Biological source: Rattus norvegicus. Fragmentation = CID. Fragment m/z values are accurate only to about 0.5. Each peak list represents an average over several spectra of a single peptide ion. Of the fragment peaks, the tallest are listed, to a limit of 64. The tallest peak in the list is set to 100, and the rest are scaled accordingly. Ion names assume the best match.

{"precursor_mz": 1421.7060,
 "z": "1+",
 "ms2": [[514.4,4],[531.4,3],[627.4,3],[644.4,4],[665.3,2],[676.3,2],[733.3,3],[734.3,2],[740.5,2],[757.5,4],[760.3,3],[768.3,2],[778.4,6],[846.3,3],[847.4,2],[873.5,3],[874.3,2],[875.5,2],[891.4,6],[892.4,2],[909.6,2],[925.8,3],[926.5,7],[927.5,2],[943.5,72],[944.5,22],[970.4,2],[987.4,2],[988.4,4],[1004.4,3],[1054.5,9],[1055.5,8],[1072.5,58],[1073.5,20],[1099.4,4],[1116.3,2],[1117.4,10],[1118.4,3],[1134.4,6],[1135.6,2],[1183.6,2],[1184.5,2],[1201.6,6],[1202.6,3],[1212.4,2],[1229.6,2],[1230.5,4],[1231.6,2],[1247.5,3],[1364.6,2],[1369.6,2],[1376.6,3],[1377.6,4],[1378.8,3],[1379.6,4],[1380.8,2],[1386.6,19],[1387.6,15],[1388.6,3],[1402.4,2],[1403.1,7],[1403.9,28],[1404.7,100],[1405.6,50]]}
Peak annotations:
943.5 y7
1072.5 y8 +E
1054.5 y8-H2O
1403.9 prec-H2O
1404.7 prec-NH3
944.5 y7 13C
1055.5 y8-H2O 13C
1073.5 y8 13C
Likeliest peptide: GYEEWLLNEIR (99%)
Chemical formula: C65H96N16O20
Residues the ladder does not order: G1-E3, W5-R11